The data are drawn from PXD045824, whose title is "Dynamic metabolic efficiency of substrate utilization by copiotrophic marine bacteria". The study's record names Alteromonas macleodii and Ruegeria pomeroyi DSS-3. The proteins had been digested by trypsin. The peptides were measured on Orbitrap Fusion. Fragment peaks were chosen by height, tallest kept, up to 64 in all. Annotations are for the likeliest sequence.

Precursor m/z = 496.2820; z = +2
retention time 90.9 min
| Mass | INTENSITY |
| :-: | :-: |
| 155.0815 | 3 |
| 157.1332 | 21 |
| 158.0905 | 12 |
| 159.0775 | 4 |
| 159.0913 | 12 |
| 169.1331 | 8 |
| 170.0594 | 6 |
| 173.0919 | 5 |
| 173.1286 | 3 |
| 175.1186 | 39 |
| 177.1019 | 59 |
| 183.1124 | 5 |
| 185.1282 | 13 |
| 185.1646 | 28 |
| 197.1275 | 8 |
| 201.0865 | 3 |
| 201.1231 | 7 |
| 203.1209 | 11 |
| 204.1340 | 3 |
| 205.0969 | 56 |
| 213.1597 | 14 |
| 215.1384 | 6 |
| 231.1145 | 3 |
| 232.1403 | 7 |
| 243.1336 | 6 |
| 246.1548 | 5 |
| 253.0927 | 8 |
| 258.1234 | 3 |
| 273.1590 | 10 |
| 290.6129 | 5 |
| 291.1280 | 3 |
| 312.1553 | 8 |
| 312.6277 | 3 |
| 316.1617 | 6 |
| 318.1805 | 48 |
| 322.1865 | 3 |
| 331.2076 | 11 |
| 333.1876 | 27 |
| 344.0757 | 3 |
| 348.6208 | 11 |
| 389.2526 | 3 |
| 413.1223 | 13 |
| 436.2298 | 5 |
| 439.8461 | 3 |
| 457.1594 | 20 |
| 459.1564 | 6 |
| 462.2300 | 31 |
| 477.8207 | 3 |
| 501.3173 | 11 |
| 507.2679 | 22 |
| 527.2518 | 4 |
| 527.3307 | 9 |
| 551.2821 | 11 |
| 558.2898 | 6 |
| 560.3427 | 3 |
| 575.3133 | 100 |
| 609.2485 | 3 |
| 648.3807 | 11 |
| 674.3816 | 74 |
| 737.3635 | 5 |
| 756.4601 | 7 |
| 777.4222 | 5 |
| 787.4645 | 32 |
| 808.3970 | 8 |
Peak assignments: 175.1186 = y1 +R, 246.1548 = y2 +A, 333.1876 = y3 +S, 462.2300 = y4 +E, 575.3133 = y5 +L, 674.3816 = y6 +V, 787.4645 = y7 +L, 205.0969 = b2 +GF, 318.1805 = b3 +L, 158.0905 = y1-NH3, 316.1617 = y3-NH3, 558.2898 = y5-NH3, 177.1019 = a2, 159.0775 = int. SA, 185.1646 = int. LV-CO, 213.1597 = int. LV, 215.1384 = int. LE-CO, 243.1336 = int. LE
Match: GFLVLESAR (firm, 99%)
Modified residues: none
Monoisotopic mass: 990.5498 Da
Error: -0.4 ppm
Protein: Geranylgeranyl diphosphate synthase (ispA, Q5LX41)
Position in protein: 45-53
Measured neutral mass: 990.549 Da
Stretches of unproven order: G1-F2
Probable co-eluting peptide: DHC(cam)PVVEFGLVGR (3+), giving 232.1403 = y2, 253.0927 = b2, 331.2076 = y3, 413.1223 = b3, 648.3807 = y6, 777.4222 = y7